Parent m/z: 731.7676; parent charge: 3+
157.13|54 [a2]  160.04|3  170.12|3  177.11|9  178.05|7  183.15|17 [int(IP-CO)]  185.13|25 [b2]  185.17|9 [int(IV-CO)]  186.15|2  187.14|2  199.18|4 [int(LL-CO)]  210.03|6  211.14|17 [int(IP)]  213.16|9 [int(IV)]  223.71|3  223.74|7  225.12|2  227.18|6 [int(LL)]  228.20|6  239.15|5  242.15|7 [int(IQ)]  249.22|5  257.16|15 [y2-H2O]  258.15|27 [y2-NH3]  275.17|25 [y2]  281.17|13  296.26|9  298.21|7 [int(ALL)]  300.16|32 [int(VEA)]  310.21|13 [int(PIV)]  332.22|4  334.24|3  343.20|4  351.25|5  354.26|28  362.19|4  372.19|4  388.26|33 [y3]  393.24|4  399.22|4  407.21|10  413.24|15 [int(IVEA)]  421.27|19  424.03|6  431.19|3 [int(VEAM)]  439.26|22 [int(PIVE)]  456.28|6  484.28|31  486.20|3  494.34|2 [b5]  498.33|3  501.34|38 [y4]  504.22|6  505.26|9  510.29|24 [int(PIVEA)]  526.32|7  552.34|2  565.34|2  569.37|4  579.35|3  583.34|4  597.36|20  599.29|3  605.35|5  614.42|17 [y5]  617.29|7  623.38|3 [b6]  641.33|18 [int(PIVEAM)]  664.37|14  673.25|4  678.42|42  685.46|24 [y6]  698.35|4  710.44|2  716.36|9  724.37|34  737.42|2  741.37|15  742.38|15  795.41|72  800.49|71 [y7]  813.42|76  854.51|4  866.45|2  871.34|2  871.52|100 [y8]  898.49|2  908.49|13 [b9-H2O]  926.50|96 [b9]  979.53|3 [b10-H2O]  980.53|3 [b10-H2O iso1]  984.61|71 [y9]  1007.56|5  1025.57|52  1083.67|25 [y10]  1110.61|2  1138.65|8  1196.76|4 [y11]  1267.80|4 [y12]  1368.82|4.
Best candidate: AIPIVEAMTALVLADALLIQK
Chance of being right: 98%
Other candidates: none in contention
Calculated mass: 2192.2854 Da
Explained intensity: 56%
Cleavages seen: 14 of 20
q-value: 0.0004
Organism: Saccharomyces cerevisiae
Measured neutral mass: 2192.281 Da
Residues the ladder does not order: A1-I2, P3-V5, A7-T9, Q20-K21

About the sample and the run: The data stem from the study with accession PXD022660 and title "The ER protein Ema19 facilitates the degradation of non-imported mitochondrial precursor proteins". Species listed for the study: Chlamydomonas reinhardtii and Saccharomyces cerevisiae. Yeast grown in full glucose medium, glass-bead lysis, GFP-Trap pull-down, on-bead trypsin digest, C18 stage tips; 30 cm C18 column, 90 min gradient, Q Exactive HF, data-dependent top15 HCD. The digestion used trypsin. The mass spectrometer used for acquisition was Q Exactive HF. Multiply charged fragments may be listed at their singly charged m/z, since the data were charge-deconvoluted.